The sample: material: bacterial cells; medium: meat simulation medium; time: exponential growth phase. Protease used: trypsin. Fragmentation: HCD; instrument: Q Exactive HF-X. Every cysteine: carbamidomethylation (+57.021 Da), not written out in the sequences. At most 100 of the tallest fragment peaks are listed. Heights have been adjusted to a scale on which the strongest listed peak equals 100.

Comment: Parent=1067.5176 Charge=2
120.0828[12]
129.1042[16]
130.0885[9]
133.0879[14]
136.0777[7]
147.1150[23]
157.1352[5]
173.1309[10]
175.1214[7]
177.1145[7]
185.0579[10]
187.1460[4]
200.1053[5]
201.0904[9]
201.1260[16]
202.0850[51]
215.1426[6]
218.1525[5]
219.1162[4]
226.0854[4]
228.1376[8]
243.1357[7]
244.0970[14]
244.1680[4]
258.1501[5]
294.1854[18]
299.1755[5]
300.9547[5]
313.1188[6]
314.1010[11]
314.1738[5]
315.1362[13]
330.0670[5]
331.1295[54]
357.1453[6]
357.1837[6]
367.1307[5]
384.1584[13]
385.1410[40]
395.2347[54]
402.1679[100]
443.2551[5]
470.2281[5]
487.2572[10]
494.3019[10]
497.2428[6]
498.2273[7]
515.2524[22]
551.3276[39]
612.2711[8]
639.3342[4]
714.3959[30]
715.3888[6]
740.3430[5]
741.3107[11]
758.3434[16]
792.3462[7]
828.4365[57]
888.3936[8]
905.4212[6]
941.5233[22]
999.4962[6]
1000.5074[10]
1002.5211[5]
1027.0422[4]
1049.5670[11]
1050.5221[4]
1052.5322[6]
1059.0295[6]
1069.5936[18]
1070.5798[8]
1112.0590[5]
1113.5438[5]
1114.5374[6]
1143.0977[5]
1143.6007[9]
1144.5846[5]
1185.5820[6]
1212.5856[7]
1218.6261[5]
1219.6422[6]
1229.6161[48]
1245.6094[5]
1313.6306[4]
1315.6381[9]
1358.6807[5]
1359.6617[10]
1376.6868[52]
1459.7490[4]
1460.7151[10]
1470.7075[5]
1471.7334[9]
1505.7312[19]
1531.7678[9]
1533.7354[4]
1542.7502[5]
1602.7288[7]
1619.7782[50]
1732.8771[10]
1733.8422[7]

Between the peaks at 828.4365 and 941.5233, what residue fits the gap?
The gap amounts to 113.0868; the matching residue is leucine or isoleucine (L/I) at residue mass 113.0841.

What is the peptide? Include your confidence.
SNEAINEFCQINYGVTFK
Assignment confidence: 0.99

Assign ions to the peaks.
ion	m/z
y1	147.12
y2	294.19
y3	395.23
y4	494.30
y5	551.33
y6	714.40
y7	828.44
y8	941.52
y10	1229.62
y11	1376.69
y12	1505.73
y13	1619.78
b2	202.09
b3	331.13
b4	402.17
b5	515.25
b7	758.34
b8	905.42
y1-H2O	129.10
y1-NH3	130.09
y10-NH3	1212.59
y11-H2O	1358.68
y11-NH3	1359.66
b2-NH3	185.06
b3-H2O	313.12
b3-NH3	314.10
b4-H2O	384.16
b4-NH3	385.14
b5-H2O	497.24
b5-NH3	498.23
b6-NH3	612.27
b7-NH3	741.31
b8-NH3	888.39
a5	487.26
int(VT-CO)	173.13
int(EA)	201.09
int(VT)	201.13
int(NE-H2O)	226.09
int(IN)	228.14
int(NE)	244.10
int(GVT)	258.15
int(AIN)	299.18
int(EAI)	314.17
int(NEA)	315.14
int(INE)	357.18
immonium F	120.08
immonium Y	136.08

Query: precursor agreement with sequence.
m/z (calc) = 1067.4991; error = +17.3 ppm.

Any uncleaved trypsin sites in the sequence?
No missed sites.

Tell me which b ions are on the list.
b2, b3, b4, b5, b7 and b8.

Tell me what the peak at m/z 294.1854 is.
Ion y2 is the peak at m/z 294.1854: the last 2 residues (FK), charge 1+.